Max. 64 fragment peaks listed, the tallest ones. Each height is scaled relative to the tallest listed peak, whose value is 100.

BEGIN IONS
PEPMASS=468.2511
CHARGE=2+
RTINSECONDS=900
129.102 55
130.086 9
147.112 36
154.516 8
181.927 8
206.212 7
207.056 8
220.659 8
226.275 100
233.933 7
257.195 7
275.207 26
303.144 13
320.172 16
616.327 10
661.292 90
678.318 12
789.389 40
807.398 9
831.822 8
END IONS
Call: YRPEDKK
Reliability: 90%
Modified residues: none
Molecular formula: C41H66N12O13
Theoretical neutral mass: 934.4872 Da
Matched intensity: 63%
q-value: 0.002
Protein match: 60S ribosomal protein L7a (CHLRE_12g529651v5, A0A2K3D4Q4)
Taxon: Chlamydomonas reinhardtii
Order not fixed by the main ion series: Y1-R2, P3-D5
Identified fragments: 147.112 [y1+], 275.207 [y2+], 616.327 [y5+], 320.172 [b2+], 661.292 [b5+], 789.389 [b6+], 129.102 [y1-H2O+], 130.086 [y1-NH3+], 257.195 [y2-H2O+], 303.144 [b2-NH3+]

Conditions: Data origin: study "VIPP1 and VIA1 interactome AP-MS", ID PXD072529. The study covers Synechocystis sp. PCC 6803 and Chlamydomonas reinhardtii. Sample conditions: extract: co-immunoprecipitation eluate, in-gel trypsin digest. For digestion, trypsin was used. Spectra were acquired by HCD fragmentation.